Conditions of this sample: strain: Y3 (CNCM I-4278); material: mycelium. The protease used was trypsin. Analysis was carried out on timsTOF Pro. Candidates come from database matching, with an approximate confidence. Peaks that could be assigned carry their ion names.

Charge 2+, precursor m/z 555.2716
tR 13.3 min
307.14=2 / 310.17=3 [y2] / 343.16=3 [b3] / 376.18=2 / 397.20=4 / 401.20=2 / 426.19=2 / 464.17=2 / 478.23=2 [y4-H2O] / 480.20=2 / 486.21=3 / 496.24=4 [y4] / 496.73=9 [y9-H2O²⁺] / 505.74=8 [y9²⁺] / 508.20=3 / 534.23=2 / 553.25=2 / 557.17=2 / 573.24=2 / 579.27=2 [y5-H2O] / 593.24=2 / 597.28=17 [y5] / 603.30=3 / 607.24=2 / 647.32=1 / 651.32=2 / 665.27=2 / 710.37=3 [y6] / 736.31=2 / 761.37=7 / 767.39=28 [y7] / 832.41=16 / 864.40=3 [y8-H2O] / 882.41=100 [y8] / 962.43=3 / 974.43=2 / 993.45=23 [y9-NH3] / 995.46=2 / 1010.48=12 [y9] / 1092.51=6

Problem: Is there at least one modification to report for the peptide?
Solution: No, there is none to report.

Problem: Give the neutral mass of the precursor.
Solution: Evaluating 2 × (m/z − 1.00728) gives 1108.529 Da.

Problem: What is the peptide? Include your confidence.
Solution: VQDGLTGEYK
Reliability: 99%
Close rivals: -

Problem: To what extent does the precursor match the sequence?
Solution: The computed m/z is 555.2773; the error is therefore -10.3 ppm.

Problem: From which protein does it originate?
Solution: Protein kinase domain-containing protein (PDIGIT_LOCUS6275, A0A9W4UDX2), residues 22 to 31.

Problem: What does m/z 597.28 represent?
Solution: The peak at m/z 597.28 is the ion y5, which here means the last 5 residues (TGEYK), charge 1+.

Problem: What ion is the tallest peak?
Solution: Identity of m/z 882.41: y8 - the last 8 residues (DGLTGEYK), charge 1+.